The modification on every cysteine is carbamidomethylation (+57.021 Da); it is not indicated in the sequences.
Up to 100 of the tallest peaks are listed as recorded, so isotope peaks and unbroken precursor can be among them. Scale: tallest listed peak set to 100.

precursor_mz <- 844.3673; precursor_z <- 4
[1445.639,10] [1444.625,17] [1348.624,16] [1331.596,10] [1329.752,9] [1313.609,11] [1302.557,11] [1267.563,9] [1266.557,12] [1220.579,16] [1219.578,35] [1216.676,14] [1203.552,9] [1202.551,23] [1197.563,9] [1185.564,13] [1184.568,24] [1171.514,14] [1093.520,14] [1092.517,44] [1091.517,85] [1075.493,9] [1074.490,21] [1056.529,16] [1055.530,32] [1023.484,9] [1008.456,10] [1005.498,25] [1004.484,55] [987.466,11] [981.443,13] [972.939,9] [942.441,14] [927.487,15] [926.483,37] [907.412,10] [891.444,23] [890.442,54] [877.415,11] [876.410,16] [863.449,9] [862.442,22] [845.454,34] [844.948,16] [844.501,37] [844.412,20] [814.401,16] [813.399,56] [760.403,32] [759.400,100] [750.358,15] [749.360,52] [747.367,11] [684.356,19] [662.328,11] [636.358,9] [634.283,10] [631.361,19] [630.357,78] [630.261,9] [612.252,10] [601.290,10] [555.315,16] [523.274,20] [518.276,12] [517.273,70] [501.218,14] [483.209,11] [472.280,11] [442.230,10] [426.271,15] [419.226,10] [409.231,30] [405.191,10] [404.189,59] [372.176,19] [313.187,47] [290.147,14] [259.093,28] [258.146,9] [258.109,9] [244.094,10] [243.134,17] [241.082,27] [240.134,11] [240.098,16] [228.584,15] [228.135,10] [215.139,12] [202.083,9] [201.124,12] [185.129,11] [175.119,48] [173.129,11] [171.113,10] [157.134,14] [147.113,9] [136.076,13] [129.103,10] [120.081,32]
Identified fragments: y1 = 175.12, F immonium = 120.08, y3 = 409.23, y4 = 523.27, y12 = 1444.63, b7 = 876.41, Y immonium = 136.08, b10 = 1266.56, b7 13C = 877.42, b6 = 747.37, b5 = 634.28, y12 13C = 1445.64, y10 = 1197.56, b10 13C = 1267.56, b8 = 1023.48, y5 = 636.36
Candidates, best first: {"KNDEFIEFNEVSEDYASCSDMDLLNPHR": 0.99}
Monoisotopic mass: 3373.4503 Da | Explained intensity: 13% | Cleavages seen: 11 of 27 | Protein: Centrosomal protein of 44 kDa (CEP44, Q9C0F1) | Taxon: Homo sapiens | Precursor neutral mass: 3373.440 Da
Another precursor seems to contribute: IAQLEEELEEEQSNMELLNDR (3+, m/z 844.73): b2 = 185.13, y2 = 290.15, b3 = 313.19, y3 = 404.19, b4 = 426.27, y4 = 517.27, b5 = 555.32, y5 = 630.36, b6 = 684.36, y6 = 759.40, b7 = 813.40, y7 = 890.44, b8 = 926.48, y8 = 1004.48, b9 = 1055.53, y9 = 1091.52, b10 = 1184.57, y10 = 1219.58, b11 = 1313.61, y11 = 1348.62

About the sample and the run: Sample species: Homo sapiens. Conditions of this sample: material: stress granule immunoprecipitate; genotype: FUS P525L; treatment: anti-GFP pull-down (GFP-G3BP1); stress: sodium arsenite 0.5 mM. Protein cleavage by trypsin. MS2 spectra: HCD, acquired on Orbitrap Exploris 480.